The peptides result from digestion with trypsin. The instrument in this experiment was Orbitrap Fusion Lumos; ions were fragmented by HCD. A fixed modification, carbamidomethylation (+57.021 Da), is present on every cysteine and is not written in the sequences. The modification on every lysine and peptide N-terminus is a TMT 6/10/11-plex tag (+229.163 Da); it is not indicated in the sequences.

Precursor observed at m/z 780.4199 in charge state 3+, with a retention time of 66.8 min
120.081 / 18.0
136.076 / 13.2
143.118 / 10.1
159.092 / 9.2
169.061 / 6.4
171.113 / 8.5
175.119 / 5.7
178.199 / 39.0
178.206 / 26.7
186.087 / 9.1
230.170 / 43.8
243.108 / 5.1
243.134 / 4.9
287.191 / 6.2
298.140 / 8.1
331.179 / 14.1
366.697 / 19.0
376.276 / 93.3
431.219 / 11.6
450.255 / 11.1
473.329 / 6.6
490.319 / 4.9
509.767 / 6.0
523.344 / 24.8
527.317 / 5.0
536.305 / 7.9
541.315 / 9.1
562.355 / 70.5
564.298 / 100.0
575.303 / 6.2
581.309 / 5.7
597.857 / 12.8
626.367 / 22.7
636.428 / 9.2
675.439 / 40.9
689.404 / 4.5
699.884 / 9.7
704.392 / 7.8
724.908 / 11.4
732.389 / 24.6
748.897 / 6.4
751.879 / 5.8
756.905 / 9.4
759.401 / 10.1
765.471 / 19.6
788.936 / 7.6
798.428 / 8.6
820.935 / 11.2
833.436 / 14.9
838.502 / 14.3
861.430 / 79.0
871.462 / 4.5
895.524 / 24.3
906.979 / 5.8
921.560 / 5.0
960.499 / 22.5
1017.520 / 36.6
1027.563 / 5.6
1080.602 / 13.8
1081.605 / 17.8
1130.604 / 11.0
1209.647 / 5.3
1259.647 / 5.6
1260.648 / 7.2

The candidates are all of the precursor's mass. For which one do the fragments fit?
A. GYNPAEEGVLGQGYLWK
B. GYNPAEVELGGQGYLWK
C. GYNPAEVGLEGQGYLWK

C, that is, GYNPAEVGLEGQGYLWK. Compare the matched b and y ions: 12 for A, 13 for B and 16 for C.

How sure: 0.99
Peak assignments:
m/z 376.276: y1+
m/z 562.355: y2+
m/z 675.439: y3+
m/z 838.502: y4+
m/z 895.524: y5+
m/z 1080.602: y7+
m/z 1209.647: y8+
m/z 287.191: b1+
m/z 450.255: b2+
m/z 564.298: b3+
m/z 732.389: b5+
m/z 861.430: b6+
m/z 960.499: b7+
m/z 1017.520: b8+
m/z 1130.604: b9+
m/z 1259.647: b10+
m/z 536.305: a3+
m/z 704.392: a5+
m/z 833.436: a6+
m/z 143.118: int GL-CO
m/z 171.113: int GL
m/z 186.087: int GQ
m/z 243.108: int GQG
m/z 243.134: int LE
m/z 298.140: int PAE
m/z 136.076: Y immonium
m/z 159.092: W immonium
m/z 230.170: intact tag
m/z 1081.605: y7+ iso1
m/z 1260.648: b10+ iso1